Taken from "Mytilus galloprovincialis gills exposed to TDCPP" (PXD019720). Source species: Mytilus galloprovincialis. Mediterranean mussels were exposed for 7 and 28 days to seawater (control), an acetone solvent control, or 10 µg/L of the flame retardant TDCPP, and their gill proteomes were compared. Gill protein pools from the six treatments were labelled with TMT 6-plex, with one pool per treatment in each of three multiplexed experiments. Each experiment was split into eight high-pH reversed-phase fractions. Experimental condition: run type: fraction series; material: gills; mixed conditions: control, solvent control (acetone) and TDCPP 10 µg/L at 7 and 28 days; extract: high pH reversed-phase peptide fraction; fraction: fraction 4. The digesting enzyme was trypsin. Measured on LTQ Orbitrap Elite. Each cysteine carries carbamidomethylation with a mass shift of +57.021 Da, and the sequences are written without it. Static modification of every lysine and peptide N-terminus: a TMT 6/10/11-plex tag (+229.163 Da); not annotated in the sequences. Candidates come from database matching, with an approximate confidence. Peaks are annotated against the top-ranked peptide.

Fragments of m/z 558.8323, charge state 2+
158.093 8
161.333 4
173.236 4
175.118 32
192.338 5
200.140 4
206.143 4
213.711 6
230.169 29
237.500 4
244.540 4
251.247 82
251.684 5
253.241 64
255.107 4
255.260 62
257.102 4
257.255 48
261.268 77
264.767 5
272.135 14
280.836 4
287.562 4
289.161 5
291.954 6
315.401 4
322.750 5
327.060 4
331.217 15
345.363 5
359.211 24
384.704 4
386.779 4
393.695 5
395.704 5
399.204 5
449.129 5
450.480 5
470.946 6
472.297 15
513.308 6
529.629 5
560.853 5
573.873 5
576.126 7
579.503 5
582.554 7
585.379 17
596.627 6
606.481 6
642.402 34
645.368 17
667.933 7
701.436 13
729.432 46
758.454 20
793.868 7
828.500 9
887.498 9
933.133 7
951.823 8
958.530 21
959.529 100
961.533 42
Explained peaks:
- 175.118: y1
- 289.161: y2
- 645.368: y6
- 758.454: y7
- 359.211: b1
- 472.297: b2
- 585.379: b3
- 642.402: b4
- 729.432: b5
- 828.500: b6
- 158.093: y1-NH3
- 272.135: y2-NH3
- 331.217: a1
- 701.436: a5
- 230.169: whole tag
Putative IDs:
* EILGSVNR 99%
Modified residues: only the fixed ones | Elemental formula: C45[13C]4H86N13[15N]O15 | Theoretical neutral mass: 1115.6502 Da | Error: -0.1 ppm | Matched intensity: 30% | Bond coverage: 7 of 7 | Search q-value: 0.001